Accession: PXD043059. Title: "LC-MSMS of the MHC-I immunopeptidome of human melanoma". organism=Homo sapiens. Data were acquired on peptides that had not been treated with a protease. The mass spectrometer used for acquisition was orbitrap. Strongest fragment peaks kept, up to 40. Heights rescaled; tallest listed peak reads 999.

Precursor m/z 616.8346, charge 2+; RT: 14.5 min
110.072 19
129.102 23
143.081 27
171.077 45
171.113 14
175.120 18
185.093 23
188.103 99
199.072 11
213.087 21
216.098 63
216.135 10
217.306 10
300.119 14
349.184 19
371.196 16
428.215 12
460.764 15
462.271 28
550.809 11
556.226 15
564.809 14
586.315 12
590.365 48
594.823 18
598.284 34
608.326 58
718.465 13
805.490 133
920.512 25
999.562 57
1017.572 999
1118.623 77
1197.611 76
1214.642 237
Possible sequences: {"NTPDSKKISSR": 0.99}
Theoretical neutral mass: 1231.6521 Da
Precursor error: +2.1 ppm
Matched intensity: 76%
Cleavages seen: 9 of 10
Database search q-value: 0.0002
Neutral mass: 1231.655 Da
Order not shown by the fragments: none
Labelled peaks:
110.072 19 ?
129.102 23 ?
143.081 27 ?
171.077 45 ?
171.113 14 ?
175.120 18 y1
185.093 23 PD-CO internal
188.103 99 a2
199.072 11 b2-NH3
213.087 21 PD internal
216.098 63 b2
216.135 10 SK internal
217.306 10 ?
300.119 14 PDS internal
349.184 19 y3
371.196 16 ?
428.215 12 PDSK internal
460.764 15 y8++
462.271 28 y4
550.809 11 y10-H2O++
556.226 15 ?
564.809 14 ?
586.315 12 ?
590.365 48 y5
594.823 18 ?
598.284 34 ?
608.326 58 prec-NH3++
718.465 13 y6
805.490 133 y7
920.512 25 y8
999.562 57 y9-H2O
1017.572 999 y9
1118.623 77 y10
1197.611 76 ?
1214.642 237 ?